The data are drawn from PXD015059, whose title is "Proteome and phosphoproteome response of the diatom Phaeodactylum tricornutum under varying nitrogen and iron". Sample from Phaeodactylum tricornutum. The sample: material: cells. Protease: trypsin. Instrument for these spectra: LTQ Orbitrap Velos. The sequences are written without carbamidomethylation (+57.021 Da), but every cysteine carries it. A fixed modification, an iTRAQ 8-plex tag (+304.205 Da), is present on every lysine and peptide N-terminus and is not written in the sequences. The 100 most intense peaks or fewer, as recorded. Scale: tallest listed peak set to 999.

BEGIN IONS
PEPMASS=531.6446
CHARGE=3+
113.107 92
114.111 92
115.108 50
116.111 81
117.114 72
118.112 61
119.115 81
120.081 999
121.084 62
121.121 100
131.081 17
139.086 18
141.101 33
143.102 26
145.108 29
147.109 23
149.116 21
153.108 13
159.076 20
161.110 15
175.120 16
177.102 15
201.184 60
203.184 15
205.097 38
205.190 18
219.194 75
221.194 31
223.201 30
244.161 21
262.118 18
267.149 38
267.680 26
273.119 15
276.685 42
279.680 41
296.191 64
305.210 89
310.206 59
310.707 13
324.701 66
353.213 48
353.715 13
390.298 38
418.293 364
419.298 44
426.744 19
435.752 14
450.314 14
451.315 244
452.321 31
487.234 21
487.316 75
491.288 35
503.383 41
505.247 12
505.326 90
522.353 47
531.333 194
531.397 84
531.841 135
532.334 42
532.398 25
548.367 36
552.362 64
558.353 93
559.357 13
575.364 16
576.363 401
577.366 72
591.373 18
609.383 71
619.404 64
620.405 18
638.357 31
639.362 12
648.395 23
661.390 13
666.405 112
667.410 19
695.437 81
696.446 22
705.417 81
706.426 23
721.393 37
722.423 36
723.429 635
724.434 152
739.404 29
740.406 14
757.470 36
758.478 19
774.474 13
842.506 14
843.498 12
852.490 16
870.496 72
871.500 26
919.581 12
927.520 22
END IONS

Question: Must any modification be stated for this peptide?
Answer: No.

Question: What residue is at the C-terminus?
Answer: Lysine, symbol K.

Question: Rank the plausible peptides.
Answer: ISAFFGGGTK
Certainty: 0.99

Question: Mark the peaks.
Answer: reporter (113.107); reporter (114.111); reporter (115.108); reporter (116.111); reporter (117.114); reporter (118.112); reporter (119.115); reporter (121.121); internal SA-CO (131.081); internal SA (159.076); internal FG-CO (177.102); internal FG (205.097); internal FGG (262.118); y2-H2O++ (267.680); internal GGGT (273.119); y2++ (276.685); y3-H2O++ (296.191); cleaved tag (305.210); y4-H2O++ (324.701); y5-H2O++ (353.213); y5-H2O++ iso1 (353.715); a1 (390.298); b1 (418.293); b1 iso1 (419.298); y6-H2O++ (426.744); y6++ (435.752); y1 (451.315); y1 iso1 (452.321); b2-H2O (487.316); b2 (505.326); a3 (548.367); y2 (552.362); b3-H2O (558.353); b3-H2O iso1 (559.357); b3 (576.363); b3 iso1 (577.366); y3-H2O (591.373); y3 (609.383); y4-H2O (648.395); y4 (666.405); y4 iso1 (667.410); a4 (695.437); a4 iso1 (696.446); b4-H2O (705.417); b4-H2O iso1 (706.426); b4 (723.429); b4 iso1 (724.434); a5 (842.506); b5-H2O (852.490); b5 (870.496); b5 iso1 (871.500); b6 (927.520)

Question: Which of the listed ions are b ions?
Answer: b1, b2, b3, b4, b5 and b6.

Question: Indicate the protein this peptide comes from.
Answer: Uncharacterized protein (PHATRDRAFT_34815, B7FWS1), residues 182 to 191.

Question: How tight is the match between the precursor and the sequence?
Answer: Calculated m/z: 531.6467; error: -4.0 ppm.